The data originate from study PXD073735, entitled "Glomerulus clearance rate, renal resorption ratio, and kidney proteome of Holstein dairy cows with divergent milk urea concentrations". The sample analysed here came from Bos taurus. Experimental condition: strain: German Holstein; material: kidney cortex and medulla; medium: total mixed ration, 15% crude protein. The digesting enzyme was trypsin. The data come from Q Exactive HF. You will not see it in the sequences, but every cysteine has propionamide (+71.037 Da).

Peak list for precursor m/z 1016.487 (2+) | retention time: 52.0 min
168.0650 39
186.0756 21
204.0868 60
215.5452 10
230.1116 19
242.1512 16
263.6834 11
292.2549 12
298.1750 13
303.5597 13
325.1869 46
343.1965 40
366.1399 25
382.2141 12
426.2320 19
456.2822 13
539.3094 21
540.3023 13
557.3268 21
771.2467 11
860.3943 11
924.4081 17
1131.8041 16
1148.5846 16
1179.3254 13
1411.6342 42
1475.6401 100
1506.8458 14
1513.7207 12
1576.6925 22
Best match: ITQLTPFSGYAGGM[+15.9949]SQTEK
Match probability: 60%
Close rivals: other, 40%
Measured neutral mass: 2030.959 Da
Annotation: 1475.6401 -> y14; 325.1869 -> b3-H2O; 343.1965 -> b3; 1576.6925 -> y15; 557.3268 -> b5; 230.1116 -> int. TQ; 924.4081 -> y9; 242.1512 -> int. QL; 540.3023 -> b5-NH3; 456.2822 -> b4